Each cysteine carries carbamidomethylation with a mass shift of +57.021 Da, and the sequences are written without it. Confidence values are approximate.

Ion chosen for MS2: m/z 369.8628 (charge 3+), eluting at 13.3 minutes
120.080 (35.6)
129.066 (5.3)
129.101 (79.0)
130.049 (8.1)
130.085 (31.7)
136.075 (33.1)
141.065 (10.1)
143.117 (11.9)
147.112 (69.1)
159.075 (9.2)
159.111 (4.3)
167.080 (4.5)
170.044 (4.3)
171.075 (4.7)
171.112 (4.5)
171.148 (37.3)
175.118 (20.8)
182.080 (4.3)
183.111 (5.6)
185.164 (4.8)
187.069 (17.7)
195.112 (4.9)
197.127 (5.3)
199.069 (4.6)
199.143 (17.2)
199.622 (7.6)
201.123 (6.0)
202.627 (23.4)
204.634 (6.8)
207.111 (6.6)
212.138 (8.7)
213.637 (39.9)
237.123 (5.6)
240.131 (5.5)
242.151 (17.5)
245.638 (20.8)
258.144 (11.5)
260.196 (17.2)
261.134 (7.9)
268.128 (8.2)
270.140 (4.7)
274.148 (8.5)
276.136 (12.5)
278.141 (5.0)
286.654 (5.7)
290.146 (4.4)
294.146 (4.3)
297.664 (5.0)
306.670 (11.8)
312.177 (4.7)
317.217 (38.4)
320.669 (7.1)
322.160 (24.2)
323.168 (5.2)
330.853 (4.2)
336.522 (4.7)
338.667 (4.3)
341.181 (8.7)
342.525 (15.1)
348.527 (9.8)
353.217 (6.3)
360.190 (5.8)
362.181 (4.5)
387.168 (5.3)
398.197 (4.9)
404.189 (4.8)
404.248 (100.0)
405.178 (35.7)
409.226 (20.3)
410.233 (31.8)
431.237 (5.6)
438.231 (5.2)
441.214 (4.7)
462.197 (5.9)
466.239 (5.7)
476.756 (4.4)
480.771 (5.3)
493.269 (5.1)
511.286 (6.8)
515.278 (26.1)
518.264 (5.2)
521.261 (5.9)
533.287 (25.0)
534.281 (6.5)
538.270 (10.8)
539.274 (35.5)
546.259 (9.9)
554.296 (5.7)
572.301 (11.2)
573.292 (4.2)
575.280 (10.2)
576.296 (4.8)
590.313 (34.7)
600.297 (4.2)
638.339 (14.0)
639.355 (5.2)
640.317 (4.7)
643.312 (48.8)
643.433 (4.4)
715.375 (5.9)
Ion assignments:
mz,ion
147.112,y1
260.196,y2
317.217,y3
159.111,y3²⁺
404.248,y4
202.627,y4²⁺
533.287,y5
590.313,y6
480.771,y9²⁺
276.136,b2
405.178,b3
518.264,b4
575.280,b5
129.101,y1-H2O
130.085,y1-NH3
515.278,y5-H2O
258.144,y5-H2O²⁺
572.301,y6-H2O
573.292,y6-NH3
286.654,y6-H2O²⁺
212.138,b2-CH4SO
341.181,b3-CH4SO
387.168,b3-H2O
511.286,b5-CH4SO
348.527,parent-CH4SO³⁺
Sequence: M[Oxidation]KELGESGLK [0.99]
Modified residues: oxidation on M1
Theoretical neutral mass: 1106.5642 Da
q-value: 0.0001
Protein: Polyadenylate-binding protein (pab-2, Q19579)
Organism: Caenorhabditis elegans
Precursor neutral mass: 1106.567 Da
Residues the ladder does not order: none

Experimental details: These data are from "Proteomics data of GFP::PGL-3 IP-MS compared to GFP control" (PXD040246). Sample origin: Caenorhabditis elegans. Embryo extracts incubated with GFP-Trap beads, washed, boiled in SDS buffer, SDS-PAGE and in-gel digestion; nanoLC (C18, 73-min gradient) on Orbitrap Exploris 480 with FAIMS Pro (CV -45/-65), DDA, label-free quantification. Recorded for this sample: material: embryos; treatment: heat stress (26 °C); extract: GFP-Trap immunoprecipitation. Cleavage enzyme: trypsin. MS2 spectra: HCD, acquired on Orbitrap Exploris 480.